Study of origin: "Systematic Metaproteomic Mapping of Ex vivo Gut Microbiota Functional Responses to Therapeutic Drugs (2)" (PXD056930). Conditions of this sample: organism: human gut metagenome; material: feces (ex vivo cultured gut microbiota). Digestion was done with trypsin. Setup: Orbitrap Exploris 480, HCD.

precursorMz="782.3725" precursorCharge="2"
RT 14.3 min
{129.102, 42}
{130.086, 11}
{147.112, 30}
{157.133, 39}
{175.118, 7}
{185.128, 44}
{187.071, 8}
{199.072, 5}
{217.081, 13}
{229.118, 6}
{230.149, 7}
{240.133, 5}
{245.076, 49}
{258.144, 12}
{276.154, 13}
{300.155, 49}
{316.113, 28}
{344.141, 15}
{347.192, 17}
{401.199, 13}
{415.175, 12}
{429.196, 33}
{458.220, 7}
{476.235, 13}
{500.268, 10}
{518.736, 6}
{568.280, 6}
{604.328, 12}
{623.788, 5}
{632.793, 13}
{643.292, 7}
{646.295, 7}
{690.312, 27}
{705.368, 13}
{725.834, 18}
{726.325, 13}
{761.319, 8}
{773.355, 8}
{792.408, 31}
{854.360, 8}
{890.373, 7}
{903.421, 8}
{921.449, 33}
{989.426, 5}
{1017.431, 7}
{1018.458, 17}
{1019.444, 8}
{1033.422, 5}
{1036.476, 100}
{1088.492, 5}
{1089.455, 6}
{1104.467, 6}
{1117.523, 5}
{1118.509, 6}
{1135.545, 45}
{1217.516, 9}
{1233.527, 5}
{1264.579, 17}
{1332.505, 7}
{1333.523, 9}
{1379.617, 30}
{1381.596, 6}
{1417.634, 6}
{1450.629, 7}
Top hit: LADEVDESTKEAEK 0.99
PTMs: none
Elemental formula: C64H106N16O29
Precursor neutral mass: 1562.730 Da
Residues whose order the peaks leave open: none
Fragment matches:
{129.102, 42} <y1-H2O>
{130.086, 11} <y1-NH3>
{147.112, 30} <y1>
{157.133, 39} <a2>
{175.118, 7} <?>
{185.128, 44} <b2>
{187.071, 8} <internal AD>
{199.072, 5} <internal ES-H2O>
{217.081, 13} <internal ES>
{229.118, 6} <internal EV>
{230.149, 7} <internal TK>
{240.133, 5} <?>
{245.076, 49} <internal DE>
{258.144, 12} <y2-H2O>
{276.154, 13} <y2>
{300.155, 49} <b3>
{316.113, 28} <internal ADE>
{344.141, 15} <internal DEV>
{347.192, 17} <y3>
{401.199, 13} <a4>
{415.175, 12} <?>
{429.196, 33} <b4>
{458.220, 7} <y4-H2O>
{476.235, 13} <y4>
{500.268, 10} <?>
{518.736, 6} <y9++>
{568.280, 6} <y10++>
{604.328, 12} <y5>
{623.788, 5} <y11-H2O++>
{632.793, 13} <y11++>
{643.292, 7} <b6>
{646.295, 7} <?>
{690.312, 27} <y12++>
{705.368, 13} <y6>
{725.834, 18} <y13++>
{726.325, 13} <?>
{761.319, 8} <?>
{773.355, 8} <prec-H2O++>
{792.408, 31} <y7>
{854.360, 8} <?>
{890.373, 7} <?>
{903.421, 8} <?>
{921.449, 33} <y8>
{989.426, 5} <?>
{1017.431, 7} <?>
{1018.458, 17} <y9-H2O>
{1019.444, 8} <y9-NH3>
{1033.422, 5} <?>
{1036.476, 100} <y9>
{1088.492, 5} <b10>
{1089.455, 6} <?>
{1104.467, 6} <?>
{1117.523, 5} <y10-H2O>
{1118.509, 6} <y10-NH3>
{1135.545, 45} <y10>
{1217.516, 9} <?>
{1233.527, 5} <?>
{1264.579, 17} <y11>
{1332.505, 7} <?>
{1333.523, 9} <?>
{1379.617, 30} <y12>
{1381.596, 6} <?>
{1417.634, 6} <b13>
{1450.629, 7} <y13>